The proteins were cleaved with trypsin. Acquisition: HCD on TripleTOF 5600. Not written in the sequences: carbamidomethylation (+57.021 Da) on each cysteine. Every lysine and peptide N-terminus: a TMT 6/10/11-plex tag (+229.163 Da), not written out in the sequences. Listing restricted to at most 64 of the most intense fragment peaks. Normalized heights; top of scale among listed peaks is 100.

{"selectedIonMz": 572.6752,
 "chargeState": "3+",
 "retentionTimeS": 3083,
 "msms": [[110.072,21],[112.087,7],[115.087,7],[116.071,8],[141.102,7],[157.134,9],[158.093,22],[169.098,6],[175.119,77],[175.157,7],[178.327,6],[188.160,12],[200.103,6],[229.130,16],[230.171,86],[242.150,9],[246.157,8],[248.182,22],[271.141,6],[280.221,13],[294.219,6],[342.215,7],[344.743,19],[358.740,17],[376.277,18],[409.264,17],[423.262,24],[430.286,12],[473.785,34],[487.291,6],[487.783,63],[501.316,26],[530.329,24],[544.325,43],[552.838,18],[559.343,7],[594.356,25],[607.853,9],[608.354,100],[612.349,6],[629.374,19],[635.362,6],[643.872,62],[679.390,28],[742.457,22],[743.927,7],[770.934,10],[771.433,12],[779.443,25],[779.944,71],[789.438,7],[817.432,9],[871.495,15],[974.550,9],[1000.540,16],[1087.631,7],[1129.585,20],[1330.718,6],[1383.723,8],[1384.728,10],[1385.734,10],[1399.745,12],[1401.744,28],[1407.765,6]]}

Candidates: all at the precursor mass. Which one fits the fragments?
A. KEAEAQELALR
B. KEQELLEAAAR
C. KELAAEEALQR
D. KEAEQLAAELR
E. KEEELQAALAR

Answer: E

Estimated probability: 99%
Ion assignments: {"y1": 175.119, "y2": 246.157, "y5": 501.316, "y6": 629.374, "y7": 742.457, "y8": 871.495, "y9": 1000.540, "y10": 1129.585, "b1(2+)": 294.219, "b2(2+)": 358.740, "b3(2+)": 423.262, "b4": 974.550, "b4(2+)": 487.783, "b5": 1087.631, "b5(2+)": 544.325, "b6(2+)": 608.354, "b7(2+)": 643.872, "b8(2+)": 679.390, "y1-NH3": 158.093, "y2-NH3": 229.130, "y3-NH3": 342.215, "y6-NH3": 612.349, "b7-NH3(2+)": 635.362, "QA internal": 200.103, "LQ internal": 242.150, "QAA internal": 271.141, "R-NH3 immonium": 112.087, "whole tag": 230.171}